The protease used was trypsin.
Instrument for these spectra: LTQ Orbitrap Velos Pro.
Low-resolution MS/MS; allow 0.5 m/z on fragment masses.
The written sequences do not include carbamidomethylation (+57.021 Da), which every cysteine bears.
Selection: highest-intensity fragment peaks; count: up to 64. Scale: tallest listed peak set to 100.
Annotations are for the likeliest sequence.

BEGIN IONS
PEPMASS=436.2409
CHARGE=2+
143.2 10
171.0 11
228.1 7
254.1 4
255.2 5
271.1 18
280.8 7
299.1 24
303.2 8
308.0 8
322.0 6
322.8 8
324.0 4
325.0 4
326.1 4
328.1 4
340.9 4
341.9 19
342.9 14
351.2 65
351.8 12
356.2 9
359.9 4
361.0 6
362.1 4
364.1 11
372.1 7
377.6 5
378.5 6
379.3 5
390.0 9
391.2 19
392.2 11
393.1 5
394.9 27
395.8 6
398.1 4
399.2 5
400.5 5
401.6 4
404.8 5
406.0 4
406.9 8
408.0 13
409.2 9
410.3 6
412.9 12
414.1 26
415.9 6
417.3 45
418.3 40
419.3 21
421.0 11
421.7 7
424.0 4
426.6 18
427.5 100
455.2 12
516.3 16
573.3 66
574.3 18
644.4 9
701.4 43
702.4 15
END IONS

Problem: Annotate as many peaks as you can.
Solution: 303.2 = y2 +QR | 417.3 = y3 +N | 644.4 = y6 +GGL | 701.4 = y7 +G | 351.2 = y7^2 | 408.0 = y8^2 +L | 171.0 = b2 +GL | 228.1 = b3 +G | 455.2 = b6 +GGL | 143.2 = a2 | 427.5 = precursor-H2O^2 | 702.4 = y7 iso1

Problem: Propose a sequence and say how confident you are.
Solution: GLGGGLNQR (0.98)

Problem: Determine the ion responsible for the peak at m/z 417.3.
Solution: For m/z 417.3, the assignment is y3: the last 3 residues (NQR), charge 1+.

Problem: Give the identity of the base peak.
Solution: The ion at m/z 427.5 is precursor-H2O^2, corresponding to the whole peptide after loss of water.

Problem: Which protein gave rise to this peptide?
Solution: Transcription factor SOX-2 (Sox2, P48432), residues 150 to 158.

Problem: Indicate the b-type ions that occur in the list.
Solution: b2, b3 and b6.